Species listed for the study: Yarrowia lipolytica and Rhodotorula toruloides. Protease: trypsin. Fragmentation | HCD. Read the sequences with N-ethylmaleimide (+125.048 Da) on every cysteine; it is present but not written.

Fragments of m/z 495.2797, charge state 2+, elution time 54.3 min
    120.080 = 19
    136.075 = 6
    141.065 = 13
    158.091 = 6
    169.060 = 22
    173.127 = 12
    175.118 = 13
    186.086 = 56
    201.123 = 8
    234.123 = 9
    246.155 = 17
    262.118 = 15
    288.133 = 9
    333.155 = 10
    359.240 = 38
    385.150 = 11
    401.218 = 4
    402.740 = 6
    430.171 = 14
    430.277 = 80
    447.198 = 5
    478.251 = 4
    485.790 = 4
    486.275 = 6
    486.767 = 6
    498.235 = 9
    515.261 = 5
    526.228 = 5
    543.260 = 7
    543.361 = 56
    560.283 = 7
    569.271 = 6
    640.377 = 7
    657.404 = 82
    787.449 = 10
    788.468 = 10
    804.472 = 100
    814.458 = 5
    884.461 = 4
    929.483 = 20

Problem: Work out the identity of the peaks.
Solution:
  175.118 y1 +R
  246.155 y2 +A
  359.240 y3 +L
  430.277 y4 +A
  543.361 y5 +L
  657.404 y6 +N
  804.472 y7 +F
  402.740 y7++
  186.086 b2 +AN
  333.155 b3 +F
  447.198 b4 +N
  560.283 b5 +L
  640.377 y6-NH3
  787.449 y7-NH3
  169.060 b2-NH3
  430.171 b4-NH3
  543.260 b5-NH3
  158.091 a2
  486.275 p-H2O++
  486.767 p-NH3++
  234.123 int. NF-CO
  262.118 int. NF
  120.080 imm F

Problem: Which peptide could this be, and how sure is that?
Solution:
- ANFNLALAR | almost certain, 99%

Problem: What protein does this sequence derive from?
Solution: BY PROTMAP: gi|472580707|gb|EMS18485.1| Pol II transcription elongation factor [Rhodosporidium toruloides NP11] gi|647402933|emb|CDR49121.1| RHTO0S23e01068g1_1 [Rhodosporidium toruloides] (FGENESH: predicted gene_1.53, A0A0K3C6C1, Rhodotorula toruloides), residues 117 to 125 (shared; other genes: 2).

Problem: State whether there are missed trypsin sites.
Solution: No missed cleavages.

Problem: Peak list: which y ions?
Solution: y1, y2, y3, y4, y5, y6 and y7.